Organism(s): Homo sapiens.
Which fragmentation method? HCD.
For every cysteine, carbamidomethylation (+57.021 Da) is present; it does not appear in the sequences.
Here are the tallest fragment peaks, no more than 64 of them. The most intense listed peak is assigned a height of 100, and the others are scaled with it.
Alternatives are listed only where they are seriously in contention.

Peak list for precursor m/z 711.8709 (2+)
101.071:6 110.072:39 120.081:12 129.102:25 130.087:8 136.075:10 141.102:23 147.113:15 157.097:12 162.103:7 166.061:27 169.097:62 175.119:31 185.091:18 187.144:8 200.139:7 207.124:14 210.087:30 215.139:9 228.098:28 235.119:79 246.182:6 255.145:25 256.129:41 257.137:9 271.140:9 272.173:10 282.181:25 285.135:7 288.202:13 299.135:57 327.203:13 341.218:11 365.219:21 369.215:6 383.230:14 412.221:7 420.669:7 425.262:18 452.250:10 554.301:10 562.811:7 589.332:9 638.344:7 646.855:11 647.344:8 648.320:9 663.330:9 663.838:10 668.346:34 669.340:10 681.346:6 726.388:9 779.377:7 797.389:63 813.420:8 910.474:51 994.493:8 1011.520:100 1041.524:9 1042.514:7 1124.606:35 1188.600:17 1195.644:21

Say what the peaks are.
110.072 = imm(H), 141.102 = internal-PA-CO, 169.097 = internal-PA, 175.119 = y1, 187.144 = internal-LT-CO, 210.087 = b2-H2O, 215.139 = internal-LT, 228.098 = b2, 271.140 = a3, 282.181 = internal-PAL, 288.202 = y2, 299.135 = b3, 383.230 = internal-PALT, 412.221 = b4, 425.262 = y3, 554.301 = y4, 562.811 = y9 2+, 638.344 = y11-NH3 2+, 646.855 = y11 2+, 668.346 = y5, 779.377 = y6-H2O, 797.389 = y6, 910.474 = y7, 994.493 = y8-NH3, 1011.520 = y8, 1124.606 = y9, 1195.644 = y10

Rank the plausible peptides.
[Carbamyl]-SPALTIENEHIR (confidence 0.99)

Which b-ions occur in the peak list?
b2, b3 and b4.

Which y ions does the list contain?
y1, y2, y3, y4, y5, y6, y7, y8, y9, y10 and y11.

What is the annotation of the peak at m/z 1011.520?
The ion y8 gives the peak at m/z 1011.520; it corresponds to the last 8 residues (TIENEHIR), charge 1+.

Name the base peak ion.
The m/z 1011.520 peak is y8, meaning the last 8 residues (TIENEHIR), charge 1+.